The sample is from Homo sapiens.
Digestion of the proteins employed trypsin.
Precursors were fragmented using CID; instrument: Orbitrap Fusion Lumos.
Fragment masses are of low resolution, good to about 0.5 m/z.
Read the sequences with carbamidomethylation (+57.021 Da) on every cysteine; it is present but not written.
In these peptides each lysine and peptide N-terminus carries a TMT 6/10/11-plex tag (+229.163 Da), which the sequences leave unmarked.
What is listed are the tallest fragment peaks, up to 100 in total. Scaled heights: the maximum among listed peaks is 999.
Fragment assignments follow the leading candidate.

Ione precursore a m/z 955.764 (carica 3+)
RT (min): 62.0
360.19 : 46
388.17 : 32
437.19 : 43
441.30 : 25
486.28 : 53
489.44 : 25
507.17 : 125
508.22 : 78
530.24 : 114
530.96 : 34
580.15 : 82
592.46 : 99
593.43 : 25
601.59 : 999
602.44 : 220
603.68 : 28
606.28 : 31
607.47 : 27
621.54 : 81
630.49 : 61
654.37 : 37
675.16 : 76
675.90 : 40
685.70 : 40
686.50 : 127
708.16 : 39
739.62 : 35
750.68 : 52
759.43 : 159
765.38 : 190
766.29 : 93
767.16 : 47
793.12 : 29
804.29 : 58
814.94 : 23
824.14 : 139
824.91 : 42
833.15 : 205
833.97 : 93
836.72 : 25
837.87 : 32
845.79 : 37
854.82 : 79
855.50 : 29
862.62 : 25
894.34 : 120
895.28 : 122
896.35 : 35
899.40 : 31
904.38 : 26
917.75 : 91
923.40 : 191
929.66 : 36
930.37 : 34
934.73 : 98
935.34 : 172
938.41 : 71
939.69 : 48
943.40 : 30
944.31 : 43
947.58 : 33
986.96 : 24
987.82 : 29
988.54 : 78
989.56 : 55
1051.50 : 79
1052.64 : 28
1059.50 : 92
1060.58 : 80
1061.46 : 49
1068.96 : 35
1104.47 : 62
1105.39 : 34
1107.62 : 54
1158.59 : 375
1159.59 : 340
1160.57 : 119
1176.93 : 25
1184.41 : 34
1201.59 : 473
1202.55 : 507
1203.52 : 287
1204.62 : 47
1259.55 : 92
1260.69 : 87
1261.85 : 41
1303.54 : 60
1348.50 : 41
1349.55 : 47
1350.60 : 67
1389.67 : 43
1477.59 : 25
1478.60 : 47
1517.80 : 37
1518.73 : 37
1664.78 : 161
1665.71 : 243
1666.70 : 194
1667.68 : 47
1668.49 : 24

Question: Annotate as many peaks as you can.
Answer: y7 (765.38) | y8 (894.34) | y10 (1104.47) | y11 (1201.59) | y11++ (601.59) | y12 (1348.50) | y13 (1477.59) | y20++ (1068.96) | b8 (988.54) | b9 (1059.50) | b9++ (530.24) | b10 (1158.59) | b11 (1259.55) | b13 (1517.80) | b13++ (759.43) | b14 (1664.78) | b14++ (833.15) | b14-H2O++ (824.14) | y7 M+1 (766.29) | b8 M+1 (989.56) | y10 M+1 (1105.39) | b10 M+1 (1159.59) | b11 M+1 (1260.69) | b13 M+1 (1518.73)

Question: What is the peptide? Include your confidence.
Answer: PTADDTSAAVTEEM[Oxidation]PPLEGDDDTSR (0.99)

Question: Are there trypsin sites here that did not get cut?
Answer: No missed sites.